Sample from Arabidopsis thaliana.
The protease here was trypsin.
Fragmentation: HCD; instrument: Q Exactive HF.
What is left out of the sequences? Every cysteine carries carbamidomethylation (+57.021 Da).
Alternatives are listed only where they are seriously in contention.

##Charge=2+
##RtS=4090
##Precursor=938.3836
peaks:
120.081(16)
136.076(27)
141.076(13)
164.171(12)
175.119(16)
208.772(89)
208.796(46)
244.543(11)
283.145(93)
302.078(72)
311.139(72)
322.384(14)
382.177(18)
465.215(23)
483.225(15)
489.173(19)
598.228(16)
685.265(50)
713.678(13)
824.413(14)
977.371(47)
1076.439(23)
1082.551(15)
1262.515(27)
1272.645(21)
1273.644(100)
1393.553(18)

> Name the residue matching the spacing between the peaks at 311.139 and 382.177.
Difference 71.038, in line with alanine (A) (residue mass 71.037).

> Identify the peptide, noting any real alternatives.
YFATMGEVYESGCM(ox)SK 99%

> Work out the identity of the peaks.
a2 at 283.145, b2 at 311.139, y6 at 685.265, y8 at 977.371, immonium Y at 136.076, y11 at 1262.515, b4-H2O at 465.215, y9 at 1076.439, y12 at 1393.553, b3 at 382.177, y5 at 598.228, immonium F at 120.081, b4 at 483.225

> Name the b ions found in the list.
b2, b3 and b4.

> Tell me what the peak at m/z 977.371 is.
m/z 977.371: y8, the last 8 residues (YESGCMSK), charge 1+.

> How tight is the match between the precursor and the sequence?
m/z calculated: 938.3835. Resulting error: +0.1 ppm.